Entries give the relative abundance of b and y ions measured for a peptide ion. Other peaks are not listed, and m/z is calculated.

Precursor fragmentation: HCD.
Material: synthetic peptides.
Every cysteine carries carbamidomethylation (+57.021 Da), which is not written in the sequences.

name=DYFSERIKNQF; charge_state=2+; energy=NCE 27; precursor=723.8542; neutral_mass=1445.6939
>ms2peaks
- 166.086 (41) <y1>,
- 279.098 (843) <b2>,
- 294.145 (217) <y2>,
- 408.188 (312) <y3>,
- 426.166 (196) <b3>,
- 511.275 (209) <y8++>,
- 513.198 (53) <b4>,
- 520.264 (52) <b8++>,
- 536.283 (260) <y4>,
- 577.285 (266) <b9++>,
- 584.809 (626) <y9++>,
- 641.315 (719) <b10++>,
- 649.367 (90) <y5>,
- 666.341 (653) <y10++>,
- 798.342 (338) <b6>,
- 805.468 (210) <y6>,
- 911.426 (401) <b7>,
- 934.510 (164) <y7>,
- 1021.543 (830) <y8>,
- 1039.521 (999) <b8>,
- 1153.564 (459) <b9>,
- 1168.611 (532) <y9>

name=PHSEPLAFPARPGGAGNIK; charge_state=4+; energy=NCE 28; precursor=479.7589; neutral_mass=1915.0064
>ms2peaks
- 147.113 (44) <y1>,
- 226.100 (4) <b4++>,
- 235.119 (48) <b2>,
- 260.197 (16) <y2>,
- 274.627 (94) <b5++>,
- 322.151 (11) <b3>,
- 331.169 (19) <b6++>,
- 346.533 (183) <y11+++>,
- 357.201 (2) <y8++>,
- 366.687 (39) <b7++>,
- 395.556 (23) <y12+++>,
- 431.261 (4) <y4>,
- 435.251 (6) <y9++>,
- 440.222 (5) <b8++>,
- 451.194 (86) <b4>,
- 470.770 (65) <y10++>,
- 489.281 (5) <y15+++>,
- 519.296 (999) <y11++>,
- 548.246 (79) <b5>,
- 559.320 (1) <y6>,
- 592.830 (190) <y12++>,
- 628.349 (176) <y13++>,
- 661.330 (93) <b6>,
- 684.891 (7) <y14++>,
- 713.394 (24) <y8>,
- 732.367 (218) <b7>,
- 879.436 (13) <b8>,
- 940.532 (2) <y10>,
- 1037.585 (13) <y11>

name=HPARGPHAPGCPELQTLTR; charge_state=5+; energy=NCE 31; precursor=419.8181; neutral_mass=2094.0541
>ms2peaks
- 175.119 (509) <y1>,
- 235.119 (247) <b2>,
- 251.802 (43) <b7+++>,
- 276.167 (458) <y2>,
- 308.669 (38) <b6++>,
- 326.839 (194) <b10+++>,
- 377.199 (495) <b7++>,
- 380.182 (37) <b11+++>,
- 389.251 (385) <y3>,
- 412.717 (751) <b8++>,
- 430.745 (37) <y7++>,
- 489.754 (846) <b10++>,
- 490.298 (999) <y4>,
- 569.770 (959) <b11++>,
- 616.331 (163) <b6>,
- 618.357 (362) <y5>,
- 682.817 (287) <b13++>,
- 731.441 (55) <y6>,
- 753.390 (60) <b7>,
- 824.427 (245) <b8>,
- 910.455 (101) <b17++>

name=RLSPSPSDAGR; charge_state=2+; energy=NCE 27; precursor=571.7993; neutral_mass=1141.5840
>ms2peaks
- 175.119 (92) <y1>,
- 232.140 (11) <y2>,
- 270.192 (23) <b2>,
- 303.178 (999) <y3>,
- 357.224 (45) <b3>,
- 420.714 (7) <b8++>,
- 456.233 (9) <b9++>,
- 541.309 (77) <b5>,
- 602.289 (21) <y6>,
- 725.394 (18) <b7>,
- 786.374 (45) <y8>,
- 840.421 (688) <b8>,
- 873.406 (36) <y9>,
- 911.458 (36) <b9>,
- 968.480 (59) <b10>,
- 986.490 (78) <y10>

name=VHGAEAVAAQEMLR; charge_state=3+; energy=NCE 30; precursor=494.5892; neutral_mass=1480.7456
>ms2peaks
- 175.119 (187) <y1>,
- 210.125 (4) <y3++>,
- 237.135 (100) <b2>,
- 247.622 (6) <b5++>,
- 283.140 (37) <b6++>,
- 288.203 (108) <y2>,
- 294.156 (38) <b3>,
- 332.674 (97) <b7++>,
- 338.676 (79) <y5++>,
- 365.193 (58) <b4>,
- 368.193 (105) <b8++>,
- 374.195 (38) <y6++>,
- 403.711 (19) <b9++>,
- 409.713 (12) <y7++>,
- 419.243 (284) <y3>,
- 467.741 (4) <b10++>,
- 494.236 (148) <b5>,
- 532.262 (15) <b11++>,
- 548.286 (628) <y4>,
- 565.273 (999) <b6>,
- 594.806 (10) <y11++>,
- 664.341 (636) <b7>,
- 676.345 (622) <y5>,
- 735.378 (366) <b8>,
- 747.382 (462) <y6>,
- 806.416 (69) <b9>,
- 818.419 (406) <y7>,
- 917.487 (13) <y8>,
- 934.474 (9) <b10>,
- 1063.517 (9) <b11>

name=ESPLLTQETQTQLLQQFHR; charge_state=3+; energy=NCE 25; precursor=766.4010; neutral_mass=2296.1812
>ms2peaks
- 175.119 (62) <y1>,
- 217.082 (42) <b2>,
- 312.178 (59) <y2>,
- 427.219 (88) <b4>,
- 459.246 (48) <y3>,
- 540.303 (87) <b5>,
- 585.823 (15) <y9++>,
- 587.305 (74) <y4>,
- 641.350 (18) <b6>,
- 700.376 (89) <y11++>,
- 715.363 (123) <y5>,
- 764.897 (175) <y12++>,
- 828.448 (91) <y6>,
- 828.926 (277) <y13++>,
- 879.450 (999) <y14++>,
- 898.452 (18) <b8>,
- 935.992 (509) <y15++>,
- 941.532 (52) <y7>,
- 992.534 (101) <y16++>,
- 1041.061 (237) <y17++>,
- 1170.638 (18) <y9>

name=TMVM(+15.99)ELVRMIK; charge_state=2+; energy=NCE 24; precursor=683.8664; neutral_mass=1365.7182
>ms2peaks
- 147.113 (823) <y1>,
- 260.197 (445) <y2>,
- 332.164 (684) <b3>,
- 518.288 (643) <y8++>,
- 554.272 (828) <b9++>,
- 567.822 (999) <y9++>,
- 1035.569 (880) <y8>,
- 1134.637 (824) <y9>

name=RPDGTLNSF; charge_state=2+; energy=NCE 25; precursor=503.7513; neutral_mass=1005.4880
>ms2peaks
- 166.086 (752) <y1>,
- 253.118 (743) <y2>,
- 254.161 (56) <b2>,
- 367.161 (89) <y3>,
- 369.188 (70) <b3>,
- 377.696 (188) <b7++>,
- 421.212 (392) <b8++>,
- 480.245 (40) <y4>,
- 527.257 (226) <b5>,
- 640.341 (676) <b6>,
- 754.384 (999) <b7>,
- 841.416 (602) <b8>

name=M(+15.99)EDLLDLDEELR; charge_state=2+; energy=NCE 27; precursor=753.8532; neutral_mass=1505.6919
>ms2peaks
- 175.119 (73) <y1>,
- 277.085 (385) <b2>,
- 288.203 (102) <y2>,
- 392.112 (705) <b3>,
- 417.246 (68) <y3>,
- 501.759 (6) <y8++>,
- 505.196 (467) <b4>,
- 546.288 (150) <y4>,
- 558.301 (6) <y9++>,
- 615.814 (3) <y10++>,
- 618.280 (154) <b5>,
- 661.315 (312) <y5>,
- 680.336 (2) <y11++>,
- 733.307 (111) <b6>,
- 774.399 (334) <y6>,
- 846.391 (29) <b7>,
- 889.426 (999) <y7>,
- 961.418 (14) <b8>,
- 1002.510 (730) <y8>,
- 1090.461 (7) <b9>,
- 1115.594 (242) <y9>,
- 1219.503 (6) <b10>,
- 1230.621 (333) <y10>,
- 1332.588 (5) <b11>,
- 1359.664 (47) <y11>

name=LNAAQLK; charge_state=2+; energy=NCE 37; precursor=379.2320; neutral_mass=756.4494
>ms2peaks
- 147.113 (627) <y1>,
- 228.134 (406) <b2>,
- 230.150 (3) <y4++>,
- 260.197 (999) <y2>,
- 265.668 (2) <y5++>,
- 299.171 (93) <b3>,
- 388.255 (238) <y3>,
- 459.293 (382) <y4>,
- 498.267 (45) <b5>,
- 530.330 (302) <y5>,
- 644.373 (198) <y6>

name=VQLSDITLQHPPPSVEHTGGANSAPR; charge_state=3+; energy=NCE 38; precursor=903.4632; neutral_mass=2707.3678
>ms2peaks
- 175.119 (89) <y1>,
- 228.134 (999) <b2>,
- 272.172 (103) <y2>,
- 341.218 (114) <b3>,
- 428.250 (22) <b4>,
- 430.241 (63) <y4>,
- 484.239 (43) <y10++>,
- 543.277 (69) <b5>,
- 544.284 (43) <y5>,
- 598.294 (17) <y12++>,
- 615.321 (33) <y6>,
- 641.810 (26) <y13++>,
- 656.361 (18) <b6>,
- 672.342 (93) <y7>,
- 690.337 (220) <y14++>,
- 729.364 (392) <y8>,
- 738.863 (844) <y15++>,
- 757.404 (19) <b14++>,
- 757.409 (19) <b7>,
- 787.390 (504) <y16++>,
- 830.411 (383) <y9>,
- 855.919 (23) <y17++>,
- 967.470 (316) <y10>,
- 1096.513 (156) <y11>,
- 1195.581 (47) <y12>,
- 1241.128 (30) <y24++>,
- 1282.613 (77) <y13>,
- 1379.666 (250) <y14>,
- 1476.719 (268) <y15>,
- 1573.772 (620) <y16>,
- 1710.831 (29) <y17>

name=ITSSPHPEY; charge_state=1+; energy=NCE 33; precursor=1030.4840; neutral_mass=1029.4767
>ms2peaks
- 215.139 (54) <b2>,
- 389.203 (54) <b4>,
- 408.177 (807) <y3>,
- 486.256 (64) <b5>,
- 545.235 (176) <y4>,
- 623.315 (999) <b6>,
- 642.288 (413) <y5>,
- 720.367 (51) <b7>,
- 729.320 (86) <y6>,
- 816.352 (116) <y7>,
- 849.410 (150) <b8>,
- 917.400 (94) <y8>